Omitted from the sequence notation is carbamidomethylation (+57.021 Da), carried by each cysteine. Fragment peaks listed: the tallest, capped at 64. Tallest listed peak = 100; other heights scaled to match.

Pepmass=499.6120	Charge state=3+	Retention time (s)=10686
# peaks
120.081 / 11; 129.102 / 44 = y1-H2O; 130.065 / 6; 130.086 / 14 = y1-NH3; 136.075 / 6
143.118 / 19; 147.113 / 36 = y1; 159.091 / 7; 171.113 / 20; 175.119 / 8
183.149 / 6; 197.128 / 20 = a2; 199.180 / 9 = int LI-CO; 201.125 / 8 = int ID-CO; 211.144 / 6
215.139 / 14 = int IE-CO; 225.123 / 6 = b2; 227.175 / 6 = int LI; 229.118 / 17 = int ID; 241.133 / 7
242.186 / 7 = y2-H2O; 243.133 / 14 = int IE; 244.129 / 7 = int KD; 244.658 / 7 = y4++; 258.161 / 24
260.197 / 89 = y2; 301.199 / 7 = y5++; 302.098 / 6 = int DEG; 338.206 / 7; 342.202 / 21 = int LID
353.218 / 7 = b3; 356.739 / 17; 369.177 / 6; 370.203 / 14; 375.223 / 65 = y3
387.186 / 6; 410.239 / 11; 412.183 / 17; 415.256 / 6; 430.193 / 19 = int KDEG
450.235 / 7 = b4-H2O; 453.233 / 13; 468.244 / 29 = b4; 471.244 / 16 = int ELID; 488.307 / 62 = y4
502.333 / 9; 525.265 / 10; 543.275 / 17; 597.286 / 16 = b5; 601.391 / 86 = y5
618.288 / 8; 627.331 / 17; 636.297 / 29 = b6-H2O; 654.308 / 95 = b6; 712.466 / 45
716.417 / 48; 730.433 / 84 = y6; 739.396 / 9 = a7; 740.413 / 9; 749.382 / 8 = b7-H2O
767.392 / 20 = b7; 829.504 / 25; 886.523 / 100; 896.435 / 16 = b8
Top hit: [-17.0265]-QIKDEGIELIDLK (confidence 99%)
PTMs: cyclisation to pyroglutamate on the N-terminus
Chemical formula: C67H113N15O23
Theoretical neutral mass: 1495.8134 Da
Mass error: +0.5 ppm
Backbone bonds with an ion: 11 of 12
Precursor neutral mass: 1495.814 Da
Probably co-isolated: IGIDLDLIK, 2+, precursor 500.31. Ions: b2 171.113, b6 627.331, y6 716.417, b7 740.413, y7 829.504, y8 886.523

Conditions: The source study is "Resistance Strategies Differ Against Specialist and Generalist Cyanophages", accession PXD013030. Experimental condition: organism: Synechococcus; treatment: cyanophage infection. Digestion protease: trypsin. Instrument: Q Exactive; fragmentation: HCD.